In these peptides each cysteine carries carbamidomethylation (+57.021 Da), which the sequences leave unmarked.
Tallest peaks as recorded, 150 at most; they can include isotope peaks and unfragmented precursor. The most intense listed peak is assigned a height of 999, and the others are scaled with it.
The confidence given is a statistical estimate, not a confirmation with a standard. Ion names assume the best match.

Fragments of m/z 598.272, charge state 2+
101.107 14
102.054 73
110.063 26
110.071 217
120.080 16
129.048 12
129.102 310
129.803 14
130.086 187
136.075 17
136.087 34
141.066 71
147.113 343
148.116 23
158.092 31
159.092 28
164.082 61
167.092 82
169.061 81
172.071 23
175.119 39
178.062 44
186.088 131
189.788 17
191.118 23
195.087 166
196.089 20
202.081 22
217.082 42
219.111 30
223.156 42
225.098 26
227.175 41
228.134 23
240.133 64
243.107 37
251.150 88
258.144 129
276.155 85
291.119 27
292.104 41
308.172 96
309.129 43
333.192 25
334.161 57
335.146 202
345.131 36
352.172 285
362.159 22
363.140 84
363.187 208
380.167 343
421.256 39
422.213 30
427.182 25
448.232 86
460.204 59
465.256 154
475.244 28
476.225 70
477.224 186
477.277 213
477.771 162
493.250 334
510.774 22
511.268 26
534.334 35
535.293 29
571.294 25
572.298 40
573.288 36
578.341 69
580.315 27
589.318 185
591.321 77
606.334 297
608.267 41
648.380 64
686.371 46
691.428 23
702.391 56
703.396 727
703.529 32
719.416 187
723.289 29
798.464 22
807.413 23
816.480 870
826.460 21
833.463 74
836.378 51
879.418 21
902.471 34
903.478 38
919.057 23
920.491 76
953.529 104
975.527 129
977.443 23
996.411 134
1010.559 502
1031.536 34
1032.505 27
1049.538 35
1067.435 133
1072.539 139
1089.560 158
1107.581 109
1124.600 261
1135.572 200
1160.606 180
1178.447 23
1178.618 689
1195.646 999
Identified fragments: a1 101.107; y1-NH3 158.092; y1 175.119; y2 335.146; y3 448.232; y4 608.267; y5 723.289; y6 836.378; y7 996.411; y8 1067.435
Match: KACLDCICR 90%
Calculated monoisotopic mass: 1194.5308 Da
Observed mass: 1194.529 Da
Order not fixed by the main ion series: none

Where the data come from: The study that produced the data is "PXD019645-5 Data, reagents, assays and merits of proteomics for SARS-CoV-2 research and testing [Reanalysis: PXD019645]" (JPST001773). Protease for the digest: trypsin. Instrument of acquisition: Orbitrap Fusion Lumos.